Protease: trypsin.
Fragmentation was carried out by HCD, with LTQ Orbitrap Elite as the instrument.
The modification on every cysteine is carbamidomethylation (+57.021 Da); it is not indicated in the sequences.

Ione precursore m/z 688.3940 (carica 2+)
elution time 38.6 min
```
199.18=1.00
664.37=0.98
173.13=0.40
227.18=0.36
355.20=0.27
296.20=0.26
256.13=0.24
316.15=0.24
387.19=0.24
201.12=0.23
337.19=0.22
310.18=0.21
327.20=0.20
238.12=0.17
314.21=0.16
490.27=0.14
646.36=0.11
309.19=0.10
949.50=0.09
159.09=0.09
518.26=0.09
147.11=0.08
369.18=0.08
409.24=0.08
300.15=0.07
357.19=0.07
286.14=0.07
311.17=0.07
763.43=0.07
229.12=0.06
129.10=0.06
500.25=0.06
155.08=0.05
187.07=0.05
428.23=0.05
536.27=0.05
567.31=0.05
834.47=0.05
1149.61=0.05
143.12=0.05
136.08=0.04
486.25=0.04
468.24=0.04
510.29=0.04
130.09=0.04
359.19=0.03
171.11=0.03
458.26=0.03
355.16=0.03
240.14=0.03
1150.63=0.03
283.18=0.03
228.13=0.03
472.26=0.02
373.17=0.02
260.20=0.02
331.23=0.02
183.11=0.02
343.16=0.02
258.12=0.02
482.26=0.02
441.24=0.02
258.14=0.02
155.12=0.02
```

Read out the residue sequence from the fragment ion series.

The neutral mass calculated from the precursor m/z 688.3940 and charge 2+ is 1374.773 Da.

For the y series, read from the C-terminus and start from water plus a proton (19.018):
y1 147.11: +128.09 = K
y2 310.18: +163.07 = Y
y3 409.24: +99.06 = V
y4 510.29: +101.05 = T
y5 567.31: +57.02 = G
y6 664.37: +97.06 = P
y7 763.43: +99.06 = V
y8 834.47: +71.04 = A
y9 949.50: +115.03 = D
y11 1149.61: +200.11 = possibly L/I + S, or T + V
Difference between MH+ and the last y ion: 226.17 = a mass that would fit L/I + L/I

b fragments, read from the N-terminus, starting with one proton (1.007):
b2 227.18: +226.17 = a mass that would fit L/I + L/I
b3 314.21: +87.03 = S

Given the precursor mass, the b ion at 314.21 and the y ion at 949.50 break bonds that are 113.08 apart: L/I

What the steps support is [gap 226.17]SLDAVPGTVYK; they leave the rest open. L stands for leucine or isoleucine, which have the same mass.

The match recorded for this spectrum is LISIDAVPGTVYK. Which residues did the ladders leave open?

LI weighs 226.168, for the gap of 226.17.
Whole peptide: calculated 1374.776 Da, measured 1374.773.

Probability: 0.99
Identified fragments:
m/z 147.11: y1
m/z 310.18: y2
m/z 409.24: y3
m/z 510.29: y4
m/z 567.31: y5
m/z 664.37: y6
m/z 763.43: y7
m/z 834.47: y8
m/z 949.50: y9
m/z 1149.61: y11
m/z 227.18: b2
m/z 314.21: b3
m/z 129.10: y1-H2O
m/z 130.09: y1-NH3
m/z 646.36: y6-H2O
m/z 296.20: b3-H2O
m/z 199.18: a2
m/z 143.12: AV-CO internal
m/z 155.08: PG internal
m/z 171.11: AV internal
m/z 173.13: IS-CO internal
m/z 183.11: IS-H2O internal
m/z 187.07: DA internal
m/z 201.12: IS internal
m/z 229.12: ID internal
m/z 238.12: PGT-H2O internal
m/z 240.14: GTV-H2O internal
m/z 256.13: PGT internal
m/z 258.14: GTV internal
m/z 286.14: DAV internal
m/z 300.15: IDA internal
m/z 316.15: SID internal
m/z 355.20: VPGT internal
m/z 387.19: SIDA internal
m/z 518.26: PGTVY internal
m/z 136.08: Y immonium